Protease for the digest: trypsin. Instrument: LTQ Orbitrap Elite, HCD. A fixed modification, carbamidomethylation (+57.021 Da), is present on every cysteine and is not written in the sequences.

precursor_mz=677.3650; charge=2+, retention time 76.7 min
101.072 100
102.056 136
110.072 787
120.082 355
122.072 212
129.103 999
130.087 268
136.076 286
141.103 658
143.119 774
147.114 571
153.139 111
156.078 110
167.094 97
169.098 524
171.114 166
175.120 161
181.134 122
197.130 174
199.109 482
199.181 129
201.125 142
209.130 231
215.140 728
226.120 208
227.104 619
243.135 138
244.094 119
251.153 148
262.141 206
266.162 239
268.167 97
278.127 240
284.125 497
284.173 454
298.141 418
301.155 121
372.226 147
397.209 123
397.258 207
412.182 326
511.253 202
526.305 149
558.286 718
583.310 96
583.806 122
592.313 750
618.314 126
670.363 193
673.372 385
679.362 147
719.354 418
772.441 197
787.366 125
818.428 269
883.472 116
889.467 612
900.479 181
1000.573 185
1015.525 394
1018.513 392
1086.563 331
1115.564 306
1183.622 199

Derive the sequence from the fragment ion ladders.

The neutral mass calculated from the precursor m/z 677.3650 and charge 2+ is 1352.715 Da.

y ladder from the C-terminus, baseline water + proton = 19.018:
y1 147.114: +128.096 = K
y2 284.173: +137.059 = H
y3 397.258: +113.085 = L/I
y4 526.305: +129.047 = E
y5 673.372: +147.067 = F
y6 772.441: +99.069 = V
y8 1015.525: +243.084 = possibly D + Q, or E + N, or G + W (order not shown)
y9 1086.563: +71.038 = A
y10 1183.622: +97.059 = P
Step from the last y ion to MH+: 170.10 = possibly A + V, or G + L/I (order not shown)

b ions: N-terminus first, starting mass one proton (1.007):
b2 171.114: +170.107 = possibly A + V, or G + L/I (order not shown)
b3 268.167: +97.053 = P

That gives <170.107>PA<243.084>VFELHK; these steps do not settle the rest. Any L could be I.

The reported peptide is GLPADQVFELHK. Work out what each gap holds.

The gap of 170.107 is GL, calculated 170.106.
The gap of 243.084 is DQ, calculated 243.086.
Peptide mass: 1352.709 Da (calculated).

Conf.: 99%
Ions assigned:
* 129.103 = y1-H2O
* 110.072 = imm. H
* 143.119 = a2
* 592.313 = y10++
* 147.114 = y1
* 284.125 = internal-PAD
* 284.173 = y2
* 1015.525 = y8
* 673.372 = y5
* 120.082 = imm. F
* 1086.563 = y9
* 412.182 = internal-PADQ
* 130.087 = y1-NH3
* 266.162 = y2-H2O
* 397.258 = y3
* 511.253 = internal-PADQV
* 1183.622 = y10
* 772.441 = y6
* 171.114 = b2
* 526.305 = y4
* 102.056 = imm. E
* 397.209 = internal-LPAD
* 583.806 = y10-NH3++
* 883.472 = y7-NH3
* 101.072 = imm. Q
* 268.167 = b3
* 583.310 = y10-H2O++